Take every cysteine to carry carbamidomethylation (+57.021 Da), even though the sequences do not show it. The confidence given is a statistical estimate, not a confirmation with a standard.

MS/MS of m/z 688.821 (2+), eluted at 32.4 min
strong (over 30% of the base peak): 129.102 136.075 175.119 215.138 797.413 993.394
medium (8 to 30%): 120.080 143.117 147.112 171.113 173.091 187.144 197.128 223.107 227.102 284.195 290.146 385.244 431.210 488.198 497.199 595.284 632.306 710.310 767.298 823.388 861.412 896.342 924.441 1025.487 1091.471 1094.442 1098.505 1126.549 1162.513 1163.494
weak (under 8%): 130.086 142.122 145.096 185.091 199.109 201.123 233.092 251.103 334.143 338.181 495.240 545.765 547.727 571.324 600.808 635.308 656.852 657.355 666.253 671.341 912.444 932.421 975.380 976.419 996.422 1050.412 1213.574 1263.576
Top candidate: YSTTTLDQEYR, probability 99%
Monoisotopic mass: 1375.6256 Da
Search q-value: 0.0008
Assigned peaks: 136.075 (Y immonium); 175.119 (y1); 1025.487 (y8); 595.284 (y4); 710.310 (y5); 1126.549 (y9); 924.441 (y7); 431.210 (int. TTLD); 823.388 (y6); 223.107 (a2); 251.103 (b2); 1213.574 (y10); 233.092 (b2-H2O); 334.143 (b3-H2O); 338.181 (y2)

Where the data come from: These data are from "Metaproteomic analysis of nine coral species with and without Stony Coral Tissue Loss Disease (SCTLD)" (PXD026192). The sample: organism: Meandrina meandrites; material: coral nubbin (tissue with skeleton). The peptides come from proteins digested with trypsin. MS/MS acquired on Orbitrap Fusion Lumos.